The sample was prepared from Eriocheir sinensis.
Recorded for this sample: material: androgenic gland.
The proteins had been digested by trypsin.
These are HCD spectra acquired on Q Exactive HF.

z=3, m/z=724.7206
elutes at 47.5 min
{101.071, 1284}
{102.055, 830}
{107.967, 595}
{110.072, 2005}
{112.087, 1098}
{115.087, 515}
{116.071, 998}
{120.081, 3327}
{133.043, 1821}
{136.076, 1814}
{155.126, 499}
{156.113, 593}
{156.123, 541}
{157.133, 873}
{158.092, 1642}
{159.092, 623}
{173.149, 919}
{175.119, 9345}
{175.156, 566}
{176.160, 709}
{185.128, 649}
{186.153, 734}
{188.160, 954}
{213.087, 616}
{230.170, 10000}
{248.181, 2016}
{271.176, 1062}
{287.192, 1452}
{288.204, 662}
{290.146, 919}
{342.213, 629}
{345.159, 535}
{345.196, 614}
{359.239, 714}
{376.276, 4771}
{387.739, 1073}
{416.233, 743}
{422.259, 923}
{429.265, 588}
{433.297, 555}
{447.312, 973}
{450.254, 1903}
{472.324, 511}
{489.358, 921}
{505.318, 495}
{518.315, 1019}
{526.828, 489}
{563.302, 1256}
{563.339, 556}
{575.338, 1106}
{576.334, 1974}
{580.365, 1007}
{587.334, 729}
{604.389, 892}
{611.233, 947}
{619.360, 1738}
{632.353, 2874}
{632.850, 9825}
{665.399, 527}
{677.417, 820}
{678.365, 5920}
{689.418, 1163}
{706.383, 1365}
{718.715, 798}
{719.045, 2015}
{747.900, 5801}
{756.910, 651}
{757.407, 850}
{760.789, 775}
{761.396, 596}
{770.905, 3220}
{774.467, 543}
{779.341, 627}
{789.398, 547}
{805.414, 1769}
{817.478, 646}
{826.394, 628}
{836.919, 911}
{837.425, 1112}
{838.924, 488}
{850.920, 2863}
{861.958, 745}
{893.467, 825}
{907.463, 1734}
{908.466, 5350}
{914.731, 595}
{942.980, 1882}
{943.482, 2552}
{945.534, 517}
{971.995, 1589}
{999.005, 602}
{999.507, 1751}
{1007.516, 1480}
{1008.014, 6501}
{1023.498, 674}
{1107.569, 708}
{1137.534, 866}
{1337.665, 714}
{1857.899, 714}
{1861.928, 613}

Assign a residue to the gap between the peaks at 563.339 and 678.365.
The peaks are 115.026 apart, matching aspartate (D) with residue mass 115.027.

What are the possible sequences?
1. (tmt)-GYLDK(tmt)NDFEC(cam)LALR (0.99)

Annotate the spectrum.
102.055 is imm E | 112.087 is imm R-NH3 | 120.081 is imm F | 133.043 is imm C(cam) | 136.076 is imm Y | 157.133 is internal-LA-CO | 158.092 is y1-NH3 | 175.119 is y1 | 185.128 is internal-LA | 230.170 is intact tag | 271.176 is y2-NH3 | 287.192 is b1 | 288.204 is y2 | 342.213 is y3-NH3 | 345.159 is internal-C(cam)LA | 359.239 is y3 | 422.259 is a2 | 450.254 is b2 | 472.324 is y4 | 518.315 is b5++ | 563.339 is b3 | 575.338 is b6++ | 587.334 is internal-DK(tmt)N | 632.353 is y5 | 632.850 is b7++ | 678.365 is b4 | 706.383 is b8++ | 718.715 is precursor-H2O+++ | 719.045 is precursor-NH3+++ | 747.900 is y10++ | 761.396 is y6 | 770.905 is b9++ | 805.414 is y11++ | 850.920 is b10++ | 861.958 is y12++ | 907.463 is b11++ | 908.466 is y7 | 942.980 is b12++ | 943.482 is y13++ | 1023.498 is y8 | 1137.534 is y9

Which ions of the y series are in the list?
y1, y2, y3, y4, y5, y6, y7, y8, y9, y10, y11, y12 and y13.

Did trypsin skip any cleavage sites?
1, C-terminal to K5.

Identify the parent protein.
Sarcoplasmic calcium-binding protein variant c (SCPc, A0A0B5JJZ2), residues 23 to 36; it is shared, with other genes numbering 2.